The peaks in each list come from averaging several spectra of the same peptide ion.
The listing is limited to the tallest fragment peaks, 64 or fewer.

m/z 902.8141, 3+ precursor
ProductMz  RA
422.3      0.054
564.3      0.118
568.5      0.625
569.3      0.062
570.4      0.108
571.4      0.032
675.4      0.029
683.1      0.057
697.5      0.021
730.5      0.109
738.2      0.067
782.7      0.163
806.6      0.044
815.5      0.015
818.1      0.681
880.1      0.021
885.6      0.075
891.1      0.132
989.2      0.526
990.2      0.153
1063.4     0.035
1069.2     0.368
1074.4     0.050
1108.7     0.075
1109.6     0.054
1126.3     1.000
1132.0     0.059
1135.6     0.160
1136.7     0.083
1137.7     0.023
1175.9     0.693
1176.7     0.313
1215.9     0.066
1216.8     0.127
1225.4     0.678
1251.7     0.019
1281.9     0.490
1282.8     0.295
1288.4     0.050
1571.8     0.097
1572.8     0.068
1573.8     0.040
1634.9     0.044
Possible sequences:
1. [iTRAQ4plex]-IVVNC[Carbamidomethyl]GIGDAAQNDK[iTRAQ4plex]GLEAAMK[iTRAQ4plex]	near certain
Mods: an iTRAQ 4-plex tag on the N-terminus, carbamidomethylation on C5, an iTRAQ 4-plex tag on K15 and an iTRAQ 4-plex tag on K22
Calculated mass: 2705.4206 Da
Residues whose order the peaks leave open: G6-D9, A11-Q12, N13-D14, K15-G16, L17-E18, M21-K22
What each peak is: 1126.3 -> y19^2, 1175.9 -> y20^2, 818.1 -> y13^2, 1225.4 -> y21^2, 568.5 -> y8^2, 989.2 -> y17^2, 1069.2 -> y18^2, 782.7 -> y12^2, 1135.6 -> y8, 564.3 -> y4, 730.5 -> b5, 570.4 -> b4, 1571.8 -> b14, 1136.7 -> y8 isotope, 1572.8 -> b14 isotope, 683.1 -> y10^2, 422.3 -> y2, 806.6 -> y6, 1634.9 -> y13, 571.4 -> b4 isotope, 675.4 -> y5-18

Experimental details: This one is from Arabidopsis thaliana. Fragmentation = CID. Fragments were measured at unit resolution, so match them within 0.5 m/z.